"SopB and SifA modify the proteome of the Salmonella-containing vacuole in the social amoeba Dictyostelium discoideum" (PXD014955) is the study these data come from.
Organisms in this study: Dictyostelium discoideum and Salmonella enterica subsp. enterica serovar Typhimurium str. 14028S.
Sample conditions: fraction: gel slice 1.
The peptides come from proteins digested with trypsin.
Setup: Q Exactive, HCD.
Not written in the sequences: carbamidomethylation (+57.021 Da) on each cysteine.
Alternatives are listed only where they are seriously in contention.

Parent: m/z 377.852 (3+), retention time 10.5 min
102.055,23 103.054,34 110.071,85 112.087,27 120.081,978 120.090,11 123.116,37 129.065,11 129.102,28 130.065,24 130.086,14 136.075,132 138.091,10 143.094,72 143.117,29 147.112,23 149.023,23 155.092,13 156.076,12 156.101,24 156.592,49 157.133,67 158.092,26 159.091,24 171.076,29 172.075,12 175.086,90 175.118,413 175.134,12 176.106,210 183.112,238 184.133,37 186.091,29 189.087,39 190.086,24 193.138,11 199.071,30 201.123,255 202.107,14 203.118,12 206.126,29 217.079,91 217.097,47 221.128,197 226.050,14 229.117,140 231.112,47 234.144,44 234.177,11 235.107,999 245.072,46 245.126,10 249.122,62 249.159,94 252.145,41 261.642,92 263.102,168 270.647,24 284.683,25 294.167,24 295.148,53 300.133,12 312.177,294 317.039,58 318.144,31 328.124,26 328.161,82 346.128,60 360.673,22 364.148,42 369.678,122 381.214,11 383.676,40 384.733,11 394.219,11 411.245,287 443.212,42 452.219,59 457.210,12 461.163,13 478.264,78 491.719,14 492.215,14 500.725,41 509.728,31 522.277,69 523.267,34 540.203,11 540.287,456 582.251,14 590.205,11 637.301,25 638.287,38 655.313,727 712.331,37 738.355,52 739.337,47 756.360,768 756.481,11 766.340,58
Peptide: LDFTDEVHR
Estimated probability: 99%
PTMs: none | Calculated monoisotopic mass: 1130.5356 Da | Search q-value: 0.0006 | Organism: Dictyostelium discoideum | Precursor neutral mass: 1130.534 Da
Fragment matches:
175.118	y1+
312.177	y2+
156.592	y2++
411.245	y3+
206.126	y3++
540.287	y4+
270.647	y4++
655.313	y5+
328.161	y5++
756.360	y6+
452.219	y7++
509.728	y8++
229.117	b2+
158.092	y1-NH3+
294.167	y2-H2O+
295.148	y2-NH3+
394.219	y3-NH3+
522.277	y4-H2O+
261.642	y4-H2O++
637.301	y5-H2O+
638.287	y5-NH3+
738.355	y6-H2O+
739.337	y6-NH3+
369.678	y6-H2O++
443.212	y7-H2O++
500.725	y8-H2O++
201.123	a2+
189.087	int. TD-CO
199.071	int. TD-H2O
217.079	int. TD
221.128	int. FT-CO
231.112	int. FT-H2O
235.107	int. DF-CO
249.122	int. FT
263.102	int. DF
364.148	int. DFT
102.055	imm. E
110.071	imm. H
112.087	imm. R-NH3
120.081	imm. F